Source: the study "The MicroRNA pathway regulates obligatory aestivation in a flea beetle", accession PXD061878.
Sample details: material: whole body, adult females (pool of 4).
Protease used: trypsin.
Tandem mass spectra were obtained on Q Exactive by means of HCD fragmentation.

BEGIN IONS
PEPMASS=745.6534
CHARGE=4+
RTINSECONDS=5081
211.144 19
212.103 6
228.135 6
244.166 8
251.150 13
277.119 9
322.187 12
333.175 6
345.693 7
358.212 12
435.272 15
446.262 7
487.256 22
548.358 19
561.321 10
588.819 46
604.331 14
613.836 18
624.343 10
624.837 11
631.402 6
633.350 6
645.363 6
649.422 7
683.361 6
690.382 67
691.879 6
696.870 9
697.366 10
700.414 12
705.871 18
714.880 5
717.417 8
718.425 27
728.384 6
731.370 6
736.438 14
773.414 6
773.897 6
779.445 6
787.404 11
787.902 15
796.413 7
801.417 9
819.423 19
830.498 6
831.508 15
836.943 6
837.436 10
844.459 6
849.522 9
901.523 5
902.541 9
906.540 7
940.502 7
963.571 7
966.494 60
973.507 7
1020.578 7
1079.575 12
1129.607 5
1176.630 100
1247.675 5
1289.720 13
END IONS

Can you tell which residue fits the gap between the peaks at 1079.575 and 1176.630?
That is a gap of 97.055, so it matches proline (P) (residue mass 97.053).

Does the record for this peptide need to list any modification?
No.

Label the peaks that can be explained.
211.14 internal LP, 251.15 b(2), 277.12 internal FE, 322.19 b(3), 333.18 y(3), 345.69 y(6)^2, 358.21 internal PIF, 435.27 b(4), 446.26 y(4), 487.26 internal PIFE, 548.36 b(5), 561.32 b(11)^2, 588.82 y(10)^2, 624.34 b(13)-H2O^2, 624.84 b(13)-NH3^2, 631.40 b(6)-H2O, 633.35 b(13)^2, 645.36 y(11)^2, 690.38 y(6), 705.87 b(14)-H2O^2, 714.88 b(14)^2, 718.43 b(7)-H2O, 736.44 b(7), 787.40 b(15)-H2O^2, 787.90 b(15)-NH3^2, 796.41 b(15)^2, 801.42 y(7)-H2O, 819.42 y(7), 831.51 b(8)-H2O, 836.94 b(16)-H2O^2, 837.44 b(16)-NH3^2, 849.52 b(8), 906.54 b(9), 966.49 y(8), 1020.58 b(10), 1079.58 y(9), 1176.63 y(10), 1247.68 b(13)-H2O, 1289.72 y(11)

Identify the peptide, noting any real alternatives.
IHALITSIGNTGSYYVLPIFEPFLEGK [firm, 99%]

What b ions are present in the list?
b2, b3, b4, b5, b7, b8, b9, b10, b11, b13, b14 and b15.

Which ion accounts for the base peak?
The ion y(10) accounts for m/z 1176.630: the last 10 residues (PIFEPFLEGK), charge 1+.

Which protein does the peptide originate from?
Vitellogenin (PSYICH_LOCUS4678, A0A9P0GB72), residues 621 to 647.

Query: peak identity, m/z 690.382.
m/z 690.382 is identified as y(6), representing the last 6 residues (PFLEGK), charge 1+.